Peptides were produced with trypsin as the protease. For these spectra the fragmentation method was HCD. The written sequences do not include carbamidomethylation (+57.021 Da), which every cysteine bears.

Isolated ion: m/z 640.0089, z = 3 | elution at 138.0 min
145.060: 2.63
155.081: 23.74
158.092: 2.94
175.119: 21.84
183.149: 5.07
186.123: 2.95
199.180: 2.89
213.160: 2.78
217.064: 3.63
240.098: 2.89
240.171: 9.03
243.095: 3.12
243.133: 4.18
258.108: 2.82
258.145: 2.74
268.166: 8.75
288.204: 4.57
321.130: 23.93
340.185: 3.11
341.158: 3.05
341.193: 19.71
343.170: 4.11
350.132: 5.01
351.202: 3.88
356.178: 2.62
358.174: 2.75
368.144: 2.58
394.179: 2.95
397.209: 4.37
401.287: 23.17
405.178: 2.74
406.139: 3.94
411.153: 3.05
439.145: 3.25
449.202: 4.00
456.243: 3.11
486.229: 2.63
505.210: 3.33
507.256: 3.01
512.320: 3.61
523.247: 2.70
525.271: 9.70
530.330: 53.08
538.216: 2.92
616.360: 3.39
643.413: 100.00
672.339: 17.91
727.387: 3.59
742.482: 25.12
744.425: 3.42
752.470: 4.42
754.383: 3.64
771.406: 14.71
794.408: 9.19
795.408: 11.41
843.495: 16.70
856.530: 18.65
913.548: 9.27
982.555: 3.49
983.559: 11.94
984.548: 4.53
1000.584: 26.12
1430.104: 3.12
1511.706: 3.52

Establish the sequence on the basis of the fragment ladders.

The precursor's neutral mass is 1917.005 Da, given m/z 640.0089 and charge 3+.

y series (read from the C-terminus; start 19.018, water plus a proton):
y1 175.119: +156.101 = R
y2 288.204: +113.085 = L/I
y3 401.287: +113.083 = L/I
y4 530.330: +129.043 = E
y5 643.413: +113.083 = L/I
y6 742.482: +99.069 = V
y7 856.530: +114.048 = N
y8 913.548: +57.018 = G
y9 1000.584: +87.036 = S
From the final y ion to the whole peptide (MH+): 917.43 = a stretch that the mass alone does not identify

b ions: N-terminus first, starting mass one proton (1.007):
b2 155.081: +154.074 = a gap (could be G + P, in either order)
b3 268.166: +113.085 = L/I
b4 397.209: +129.043 = E
b5 525.271: +128.062 = Q
b6 672.339: +147.068 = F
b7 771.406: +99.067 = V

b 771.406 plus y 1000.584 differs from the neutral mass plus two protons by 147.03 = M(+15.99)

Combined: [gap 154.074]LEQFVM(ox)SGNVLELLR. These steps give only the mass of each gap. L is written for L/I.

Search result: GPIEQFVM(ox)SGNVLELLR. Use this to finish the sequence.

GP weighs 154.074, for the gap of 154.074.
Whole peptide: calculated 1917.003 Da, measured 1917.005.

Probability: 0.99
What each peak is:
- 145.060: SG internal
- 155.081: b2
- 158.092: y1-NH3
- 175.119: y1
- 213.160: VL internal
- 240.098: EQ-H2O internal
- 240.171: a3
- 243.133: IE internal
- 258.108: EQ internal
- 268.166: b3
- 288.204: y2
- 340.185: PIE internal
- 358.174: SGNV internal
- 394.179: FVM(ox) internal
- 397.209: b4
- 401.287: y3
- 405.178: EQF internal
- 406.139: M(ox)SGN internal
- 456.243: NVLE internal
- 507.256: b5-H2O
- 512.320: y4-H2O
- 525.271: b5
- 530.330: y4
- 643.413: y5
- 672.339: b6
- 742.482: y6
- 754.383: b7-NH3
- 771.406: b7
- 856.530: y7
- 913.548: y8
- 983.559: y9-NH3
- 1000.584: y9